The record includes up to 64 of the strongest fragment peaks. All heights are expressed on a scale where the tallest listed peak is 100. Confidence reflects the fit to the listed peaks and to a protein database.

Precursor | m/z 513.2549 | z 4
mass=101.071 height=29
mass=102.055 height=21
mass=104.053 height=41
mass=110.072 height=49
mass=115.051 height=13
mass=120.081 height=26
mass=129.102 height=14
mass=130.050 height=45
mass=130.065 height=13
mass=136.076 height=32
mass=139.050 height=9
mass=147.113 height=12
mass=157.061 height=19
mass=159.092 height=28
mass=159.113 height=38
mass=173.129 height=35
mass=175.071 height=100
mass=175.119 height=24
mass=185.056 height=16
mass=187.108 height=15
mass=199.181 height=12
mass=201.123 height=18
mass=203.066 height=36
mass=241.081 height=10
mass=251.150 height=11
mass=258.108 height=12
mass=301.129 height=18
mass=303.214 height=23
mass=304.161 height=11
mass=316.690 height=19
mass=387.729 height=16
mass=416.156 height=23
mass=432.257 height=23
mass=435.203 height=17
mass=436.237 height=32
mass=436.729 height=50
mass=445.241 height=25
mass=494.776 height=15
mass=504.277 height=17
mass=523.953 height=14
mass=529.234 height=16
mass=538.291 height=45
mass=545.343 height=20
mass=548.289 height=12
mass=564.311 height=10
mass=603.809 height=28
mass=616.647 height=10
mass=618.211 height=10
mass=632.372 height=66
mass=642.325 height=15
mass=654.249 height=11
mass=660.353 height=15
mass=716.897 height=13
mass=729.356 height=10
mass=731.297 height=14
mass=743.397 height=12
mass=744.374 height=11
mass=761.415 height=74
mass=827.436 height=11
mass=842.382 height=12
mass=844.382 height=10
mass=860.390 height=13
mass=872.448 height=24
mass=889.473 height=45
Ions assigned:
| m/z | ion |
|---|---|
| 101.07 | immonium Q |
| 102.06 | immonium E |
| 104.05 | immonium M |
| 110.07 | immonium H |
| 129.10 | y1-H2O |
| 136.08 | immonium Y |
| 147.11 | y1 |
| 159.11 | internal-SV-CO |
| 173.13 | internal-SL-CO |
| 175.07 | a2 |
| 185.06 | b2-H2O |
| 187.11 | internal-SV |
| 201.12 | internal-SL |
| 203.07 | b2 |
| 251.15 | internal-HL |
| 258.11 | internal-QE |
| 301.13 | internal-YH |
| 303.21 | y2 |
| 316.69 | y5++ |
| 416.16 | internal-N[Deamidated]YH |
| 432.26 | y3 |
| 436.24 | y7-H2O++ |
| 436.73 | y7-NH3++ |
| 445.24 | y7++ |
| 494.78 | y8++ |
| 523.95 | y13+++ |
| 538.29 | y9++ |
| 545.34 | y4 |
| 603.81 | y10++ |
| 616.65 | y15+++ |
| 618.21 | b5 |
| 632.37 | y5 |
| 660.35 | y11++ |
| 716.90 | y12++ |
| 731.30 | b6 |
| 761.42 | y6 |
| 844.38 | b7 |
| 872.45 | y7-NH3 |
| 889.47 | y7 |
Assignment: DSN[Deamidated]YHLLMSVQESLERK
Reliability: 0.99
Modified residues: deamidation on N3 | Calculated mass: 2048.9837 Da | Precursor error: +3.3 ppm | Bonds covered: 14 of 16 | From protein: Glutamate dehydrogenase 1, mitochondrial (GLUD1, P00367) | Neutral mass: 2048.990 Da

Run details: The sample was taken from Homo sapiens. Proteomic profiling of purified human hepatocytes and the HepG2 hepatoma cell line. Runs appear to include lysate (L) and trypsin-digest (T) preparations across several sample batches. Sample details: method: Q Exactive, LC-MS/MS. Proteins were proteolysed with trypsin. Fragmentation type: HCD.